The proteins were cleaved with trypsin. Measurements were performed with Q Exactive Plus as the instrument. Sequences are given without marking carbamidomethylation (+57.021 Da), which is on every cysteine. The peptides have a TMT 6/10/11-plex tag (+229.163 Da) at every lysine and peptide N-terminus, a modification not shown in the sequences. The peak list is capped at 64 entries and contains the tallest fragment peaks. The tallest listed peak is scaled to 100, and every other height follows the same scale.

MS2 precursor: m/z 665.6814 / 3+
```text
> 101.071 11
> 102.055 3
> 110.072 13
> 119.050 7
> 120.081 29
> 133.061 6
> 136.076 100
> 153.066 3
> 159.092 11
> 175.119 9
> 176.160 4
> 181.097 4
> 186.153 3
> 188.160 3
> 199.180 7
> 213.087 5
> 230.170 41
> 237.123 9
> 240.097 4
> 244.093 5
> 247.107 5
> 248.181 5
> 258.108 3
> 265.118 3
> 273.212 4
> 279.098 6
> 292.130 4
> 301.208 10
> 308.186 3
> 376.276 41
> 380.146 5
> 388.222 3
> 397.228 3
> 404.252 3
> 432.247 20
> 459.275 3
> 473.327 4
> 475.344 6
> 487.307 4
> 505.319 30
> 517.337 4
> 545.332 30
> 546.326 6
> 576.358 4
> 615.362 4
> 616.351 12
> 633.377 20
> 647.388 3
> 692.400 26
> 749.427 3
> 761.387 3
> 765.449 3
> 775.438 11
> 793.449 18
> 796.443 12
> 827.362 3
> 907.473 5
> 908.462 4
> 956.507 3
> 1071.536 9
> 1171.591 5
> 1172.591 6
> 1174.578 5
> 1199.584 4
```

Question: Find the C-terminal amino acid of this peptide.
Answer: It is lysine (K).

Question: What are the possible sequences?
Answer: AMLFTYDQYQEK
Conf.: almost certain
Next best: n/a

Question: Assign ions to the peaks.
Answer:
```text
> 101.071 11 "immonium Q"
> 102.055 3 "immonium E"
> 110.072 13 "n/a"
> 119.050 7 "n/a"
> 120.081 29 "immonium F"
> 133.061 6 "n/a"
> 136.076 100 "immonium Y"
> 153.066 3 "n/a"
> 159.092 11 "n/a"
> 175.119 9 "n/a"
> 176.160 4 "n/a"
> 181.097 4 "n/a"
> 186.153 3 "n/a"
> 188.160 3 "n/a"
> 199.180 7 "n/a"
> 213.087 5 "n/a"
> 230.170 41 "intact tag"
> 237.123 9 "int TY-28"
> 240.097 4 "int QE-18"
> 244.093 5 "int DQ"
> 247.107 5 "int TY-18"
> 248.181 5 "n/a"
> 258.108 3 "int QE"
> 265.118 3 "int TY"
> 273.212 4 "a1"
> 279.098 6 "int YD"
> 292.130 4 "int QY"
> 301.208 10 "b1"
> 308.186 3 "y3-18(2+)"
> 376.276 41 "y1"
> 380.146 5 "int TYD"
> 388.222 3 "n/a"
> 397.228 3 "n/a"
> 404.252 3 "a2"
> 432.247 20 "b2"
> 459.275 3 "n/a"
> 473.327 4 "n/a"
> 475.344 6 "n/a"
> 487.307 4 "y2-18"
> 505.319 30 "y2"
> 517.337 4 "a3"
> 545.332 30 "b3"
> 546.326 6 "n/a"
> 576.358 4 "n/a"
> 615.362 4 "y3-18"
> 616.351 12 "y3-17"
> 633.377 20 "y3"
> 647.388 3 "n/a"
> 692.400 26 "b4"
> 749.427 3 "n/a"
> 761.387 3 "n/a"
> 765.449 3 "a5"
> 775.438 11 "b5-18"
> 793.449 18 "b5"
> 796.443 12 "y4"
> 827.362 3 "n/a"
> 907.473 5 "y5-17"
> 908.462 4 "n/a"
> 956.507 3 "b6"
> 1071.536 9 "b7"
> 1171.591 5 "n/a"
> 1172.591 6 "n/a"
> 1174.578 5 "n/a"
> 1199.584 4 "n/a"
```

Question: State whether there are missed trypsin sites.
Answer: Missed sites: 0.